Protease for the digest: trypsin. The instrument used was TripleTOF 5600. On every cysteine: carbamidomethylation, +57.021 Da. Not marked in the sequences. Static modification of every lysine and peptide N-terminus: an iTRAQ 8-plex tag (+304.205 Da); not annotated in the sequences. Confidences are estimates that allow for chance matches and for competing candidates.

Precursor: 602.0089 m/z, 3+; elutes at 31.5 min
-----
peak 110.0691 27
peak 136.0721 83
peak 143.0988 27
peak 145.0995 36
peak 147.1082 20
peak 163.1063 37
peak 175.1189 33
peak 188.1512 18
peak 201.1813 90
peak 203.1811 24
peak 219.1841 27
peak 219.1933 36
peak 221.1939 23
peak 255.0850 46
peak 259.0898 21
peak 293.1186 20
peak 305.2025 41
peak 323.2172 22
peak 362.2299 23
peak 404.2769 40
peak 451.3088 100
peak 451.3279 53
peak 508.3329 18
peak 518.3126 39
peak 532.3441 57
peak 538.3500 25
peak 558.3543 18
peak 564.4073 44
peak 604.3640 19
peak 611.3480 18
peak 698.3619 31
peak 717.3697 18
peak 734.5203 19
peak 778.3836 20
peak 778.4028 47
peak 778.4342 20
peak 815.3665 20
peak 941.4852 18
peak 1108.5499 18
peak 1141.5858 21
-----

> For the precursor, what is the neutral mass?
Applying (m/z − 1.00728) × 3 yields 1803.005 Da.

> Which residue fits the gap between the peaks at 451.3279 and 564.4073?
The observed gap, 113.0794, agrees with the residue mass of leucine or isoleucine (L/I), 113.0841.

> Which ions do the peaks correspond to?
451.3279 -> y1 | 564.4073 -> y2 | 734.5203 -> y4 | 362.2299 -> b1 | 532.3441 -> b3 | 778.4028 -> b5 | 941.4852 -> b6

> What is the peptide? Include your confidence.
GGLMDYEAVIK - high, 99%

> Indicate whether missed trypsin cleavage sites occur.
None were missed.